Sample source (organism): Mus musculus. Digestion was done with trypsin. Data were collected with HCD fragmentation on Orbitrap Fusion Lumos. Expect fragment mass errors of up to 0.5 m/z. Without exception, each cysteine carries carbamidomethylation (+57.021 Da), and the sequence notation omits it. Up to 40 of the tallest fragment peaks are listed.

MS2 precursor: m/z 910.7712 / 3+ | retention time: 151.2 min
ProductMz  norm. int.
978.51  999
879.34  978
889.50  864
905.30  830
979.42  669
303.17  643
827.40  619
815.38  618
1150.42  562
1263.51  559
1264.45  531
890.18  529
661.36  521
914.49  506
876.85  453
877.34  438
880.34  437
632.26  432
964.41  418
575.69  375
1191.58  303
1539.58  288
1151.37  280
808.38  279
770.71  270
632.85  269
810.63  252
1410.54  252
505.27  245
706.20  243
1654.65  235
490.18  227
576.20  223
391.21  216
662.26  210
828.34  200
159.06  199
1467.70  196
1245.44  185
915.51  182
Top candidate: EGDDRPFFWLFENVVAM[Oxidation]GVSDKR (very high, 99%)
Molecular formula: C123H180N32O37S | Monoisotopic mass: 2729.2908 Da | Error: +0.4 ppm | Explained intensity: 69% | Protein's organism: Mus musculus | Neutral mass: 2729.292 Da
Peak annotations: 159.06 = immonium W; 303.17 = y2; 490.18 = y13 3+ or y9 2+; 505.27 = y4; 575.69 = b9 2+; 632.26 = b10 2+; 661.36 = y6; 662.26 = y6 M+1; 706.20 = b11 2+; 770.71 = b12 2+; 808.38 = y7; 810.63 = y20 3+; 827.40 = b13 2+; 876.85 = b14 2+; 879.34 = y8; 880.34 = y8 M+1; 964.41 = b8; 978.51 = y9; 979.42 = y9 M+1; 1150.42 = b9; 1151.37 = b9 M+1; 1191.58 = y11; 1245.44 = b10-H2O; 1263.51 = b10; 1264.45 = b10 M+1; 1410.54 = b11; 1467.70 = y13; 1539.58 = b12